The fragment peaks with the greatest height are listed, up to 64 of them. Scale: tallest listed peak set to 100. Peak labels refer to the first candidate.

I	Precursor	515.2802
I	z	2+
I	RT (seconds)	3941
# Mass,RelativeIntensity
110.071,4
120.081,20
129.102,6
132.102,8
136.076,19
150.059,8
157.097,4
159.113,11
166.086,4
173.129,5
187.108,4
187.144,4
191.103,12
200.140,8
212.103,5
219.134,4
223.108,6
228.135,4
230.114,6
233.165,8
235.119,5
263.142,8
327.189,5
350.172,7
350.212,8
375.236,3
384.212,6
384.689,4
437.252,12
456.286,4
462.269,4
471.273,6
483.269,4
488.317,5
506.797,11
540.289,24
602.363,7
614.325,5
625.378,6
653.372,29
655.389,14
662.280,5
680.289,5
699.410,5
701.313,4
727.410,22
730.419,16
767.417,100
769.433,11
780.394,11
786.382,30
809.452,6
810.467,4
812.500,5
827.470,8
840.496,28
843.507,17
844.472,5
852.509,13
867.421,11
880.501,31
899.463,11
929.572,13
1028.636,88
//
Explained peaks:
y1: 150.059
y2: 263.142
b5: 483.269
b6: 540.289
b7: 653.372
b7 2+: 327.189
b8: 767.417
b8 2+: 384.212
b9: 880.501
a7: 625.378
a9: 852.509
SAA-H2O internal: 212.103
SAA internal: 230.114
Rank 1: RPSAAGINLM, probability 0.99
PTMs: none
Error: +2.1 ppm
Share of listed intensity explained: 32%
Protein: ATP-dependent RNA helicase A (DHX9, Q08211)
Location: 1140-1149
Neutral mass: 1028.546 Da
Residues whose order the peaks leave open: R1-A5

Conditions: The sample derives from Homo sapiens. Sample details: material: primary tumor tissue (colon); clinical group: colorectal adenocarcinoma; extract: HLA class I peptides (W6/32 immunoprecipitation). Digestion protocol: none (no protease). Instrument | Orbitrap Ascend.